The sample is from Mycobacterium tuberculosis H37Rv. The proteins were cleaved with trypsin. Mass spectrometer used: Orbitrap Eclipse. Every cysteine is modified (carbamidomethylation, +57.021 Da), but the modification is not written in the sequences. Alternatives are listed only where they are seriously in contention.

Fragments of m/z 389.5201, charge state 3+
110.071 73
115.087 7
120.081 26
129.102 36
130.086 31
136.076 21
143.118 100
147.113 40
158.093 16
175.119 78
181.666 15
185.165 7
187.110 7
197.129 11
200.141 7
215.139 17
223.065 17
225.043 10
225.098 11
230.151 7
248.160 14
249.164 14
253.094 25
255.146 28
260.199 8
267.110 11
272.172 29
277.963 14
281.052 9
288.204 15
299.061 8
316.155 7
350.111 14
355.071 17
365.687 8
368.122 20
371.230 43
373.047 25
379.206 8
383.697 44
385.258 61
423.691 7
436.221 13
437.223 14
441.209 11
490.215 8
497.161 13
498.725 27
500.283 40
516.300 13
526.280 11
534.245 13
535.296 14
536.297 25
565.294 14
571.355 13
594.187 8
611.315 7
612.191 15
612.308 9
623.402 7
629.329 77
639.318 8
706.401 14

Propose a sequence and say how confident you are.
#1 GLDDHEDLPR: 0.99

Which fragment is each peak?
110.07: immonium H | 143.12: a2 | 158.09: y1-NH3 | 175.12: y1 | 225.10: internal-DH-CO | 253.09: internal-DH | 255.15: y2-NH3 | 267.11: internal-HE | 272.17: y2 | 368.12: internal-DDH | 383.70: y6++ | 385.26: y3 | 441.21: y7++ | 490.22: y8-NH3++ | 497.16: internal-DDHE | 498.73: y8++ | 500.28: y4 | 611.32: y5-H2O | 612.31: y5-NH3 | 629.33: y5